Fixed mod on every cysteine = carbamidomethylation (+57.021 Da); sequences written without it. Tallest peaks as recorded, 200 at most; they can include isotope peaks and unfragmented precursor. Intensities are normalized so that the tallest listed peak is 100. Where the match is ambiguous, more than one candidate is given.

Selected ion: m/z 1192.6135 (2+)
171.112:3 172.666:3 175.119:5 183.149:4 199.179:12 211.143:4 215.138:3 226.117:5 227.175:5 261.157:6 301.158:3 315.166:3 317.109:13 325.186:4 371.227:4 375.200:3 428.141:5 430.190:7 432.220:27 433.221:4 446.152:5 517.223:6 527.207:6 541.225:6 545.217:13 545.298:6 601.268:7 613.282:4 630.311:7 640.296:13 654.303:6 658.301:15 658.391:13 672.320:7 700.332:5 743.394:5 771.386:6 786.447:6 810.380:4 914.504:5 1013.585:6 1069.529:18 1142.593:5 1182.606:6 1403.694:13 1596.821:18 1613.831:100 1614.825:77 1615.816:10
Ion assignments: y2 = 261.157, y3 = 375.200, y4 = 432.220, y5 = 545.298, y6 = 658.391, y7 = 786.447, y8 = 914.504, y9 = 1013.585, y12 = 1403.694, y14 = 1613.831, b2 = 227.175, b4 = 371.227, b7 = 672.320, b8 = 771.386, y14-NH3 = 1596.821, b7-H2O = 654.303, a2 = 199.179, a8 = 743.394, IG internal = 171.112, PI-CO internal = 183.149, PI internal = 211.143, IT internal = 215.138, IGSG internal = 315.166, GSGD internal = 317.109, PITCE internal = 601.268, PITCEV internal = 700.332, y4 M+1 = 433.221, y14 M+1 = 1614.825, y14 M+2 = 1615.816
Possible peptides:
1) IIGSGDEVPITCEVQQLLGNNK - 99%
Formula: C101H170N28O36S; Precursor mass error: +3.0 ppm; Cleavages seen: 13 of 21; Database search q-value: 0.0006; Protein: ATP synthase subunit beta (atpB, G9FI98); Location: 36-57; Organism: Phaeocystis antarctica; Measured neutral mass: 2383.212 Da

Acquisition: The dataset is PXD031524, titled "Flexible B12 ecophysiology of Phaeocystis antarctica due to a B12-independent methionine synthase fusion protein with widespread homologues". The biological source of the sample is Phaeocystis antarctica. Digestion of the proteins employed trypsin. Acquisition instrument: Q Exactive.